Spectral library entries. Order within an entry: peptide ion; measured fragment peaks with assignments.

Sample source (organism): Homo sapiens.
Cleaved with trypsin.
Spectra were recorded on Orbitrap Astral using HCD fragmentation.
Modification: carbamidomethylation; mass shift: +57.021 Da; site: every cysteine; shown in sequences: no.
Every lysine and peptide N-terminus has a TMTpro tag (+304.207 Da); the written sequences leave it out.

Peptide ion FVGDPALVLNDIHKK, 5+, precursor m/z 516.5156
110.071	29	immonium H
120.080	27	immonium F
141.101	29	?
169.098	33	?
185.129	24	?
185.165	23	?
233.165	26	?
367.129	23	?
399.186	32	?
403.217	100	?
415.218	49	?
442.313	54	y2++
452.284	35	b1+
492.643	34	y7+++
500.606	23	?
510.841	44	y3++
549.249	32	?
551.350	34	b2+
567.382	32	y4++
580.379	28	a3+
587.039	30	y10+++
624.902	30	y5++
642.346	25	?
649.352	34	?
656.174	34	?
668.369	45	?
672.409	30	?
693.835	24	?
707.835	28	?
710.381	25	?
723.399	66	b4+
735.182	30	?
750.054	31	?
766.417	30	?
773.178	28	?
788.996	24	?
789.444	25	?
802.604	45	?
845.041	26	?
994.738	30	?
Estimated probability: 99%

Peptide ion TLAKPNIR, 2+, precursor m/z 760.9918
175.119	23	y1+
230.169	36	?
254.148	29	?
323.225	48	?
383.140	23	?
393.248	25	?
394.174	24	?
443.170	21	?
499.296	87	y4+
524.276	41	?
539.191	29	?
559.201	26	?
617.400	25	b6++
631.258	27	?
649.319	23	?
706.365	23	?
770.438	28	?
777.399	28	?
789.439	52	?
800.464	38	?
813.351	26	?
878.509	26	?
894.442	23	?
973.489	26	?
1002.645	37	y6+
1081.579	25	?
1115.718	44	y7+
1138.500	24	?
1191.741	24	?
1195.629	52	?
1219.728	42	?
1284.736	21	?
1289.825	25	?
1343.670	32	?
1359.859	100	?
1360.835	35	?
1363.863	75	?
1365.880	78	?
1366.848	23	?
1392.664	27	?
Estimated probability: 98%

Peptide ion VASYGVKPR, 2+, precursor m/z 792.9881
112.087	13	immonium R-NH3
136.075	13	immonium Y
174.157	13	?
175.118	21	y1+
241.127	11	?
272.171	32	y2+
286.163	12	?
305.215	25	whole tag
376.287	17	a1+
404.282	47	b1+
422.156	12	?
456.246	15	?
508.341	13	?
530.362	11	?
623.874	42	?
693.792	13	?
733.316	11	?
762.003	31	?
782.431	18	b5+
828.229	13	?
848.102	12	?
860.577	14	?
905.958	12	?
1048.581	12	?
1110.656	28	y7+
1181.688	22	y8+
1226.686	12	?
1264.763	13	?
1280.771	19	?
1368.812	13	?
1406.814	21	?
1412.845	13	?
1422.730	17	?
1422.846	21	?
1423.828	67	?
1424.848	75	?
1425.765	15	?
1427.843	39	?
1428.847	56	?
1429.846	100	?
Estimated probability: 99%

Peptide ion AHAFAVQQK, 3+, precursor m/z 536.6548
110.072	25	immonium H
120.080	26	immonium F
219.112	13	int AF
243.280	10	?
246.155	58	?
257.158	39	b2++
278.679	20	?
281.677	13	y2-NH3++
292.677	100	b3++
305.214	17	whole tag
352.213	33	?
366.209	69	b4++
376.251	36	b1+
401.729	88	b5++
434.234	13	?
451.261	11	b6++
451.316	40	y1+
513.311	40	b2+
521.993	20	?
523.833	11	?
524.741	18	?
525.792	21	?
527.834	12	?
532.562	16	?
554.420	11	?
561.362	17	y2-H2O+
579.376	18	y2+
583.322	17	?
584.346	16	b3+
663.705	20	?
674.273	10	?
676.378	11	?
690.411	10	y3-NH3+
703.842	12	?
707.444	11	y3+
760.318	14	?
793.792	13	?
802.453	13	b5+
806.948	10	?
827.335	41	?
Estimated probability: 99%

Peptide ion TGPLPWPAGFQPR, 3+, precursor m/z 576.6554
116.071	3	?
120.080	13	immonium F
125.071	9	?
141.101	9	int PA-CO
159.092	5	immonium W
169.097	4	int PA
177.102	3	int GF-CO
205.097	3	int GF
226.118	3	int QP
255.144	10	y2-NH3+
256.144	24	int PW-CO
272.172	5	y2+
276.133	3	int FQ
280.670	5	?
284.138	11	int PW
305.214	4	whole tag
345.191	5	?
386.707	11	y7++
406.262	9	b1+
462.279	4	?
463.283	47	b2+
465.242	5	?
501.244	6	int PAGFQ
560.337	5	b3+
578.328	12	?
604.318	18	y5+
645.423	33	a4+
672.417	3	?
673.419	62	b4+
675.355	23	y6+
677.398	11	?
755.383	6	y7-NH3+
772.408	100	y7+
790.482	4	?
814.560	3	?
835.475	3	?
928.555	6	a6+
956.551	6	b6+
958.488	7	y8+
1055.538	9	y9+
Estimated probability: 99%

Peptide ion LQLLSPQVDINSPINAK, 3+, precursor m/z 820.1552
110.071	25	?
115.086	17	?
183.149	38	?
211.143	23	?
226.118	50	?
273.681	18	?
305.212	11	whole tag
325.186	31	int PQV
378.239	12	?
388.288	15	?
418.299	28	b1+
423.773	14	y5++
430.282	19	?
440.212	65	int PQVD
451.318	68	y1+
465.243	20	?
546.359	42	b2+
596.304	12	?
598.277	14	?
618.398	29	?
636.399	52	y3+
652.364	11	?
659.438	25	b3+
663.892	22	?
697.335	12	?
725.338	12	?
745.525	18	?
748.727	15	?
768.904	12	?
772.524	25	b4+
817.345	21	?
844.962	12	?
846.534	19	y5+
859.555	100	b5+
891.287	12	?
962.230	42	?
977.420	14	?
1041.575	15	?
1084.682	18	?
1193.725	26	?
Estimated probability: 99%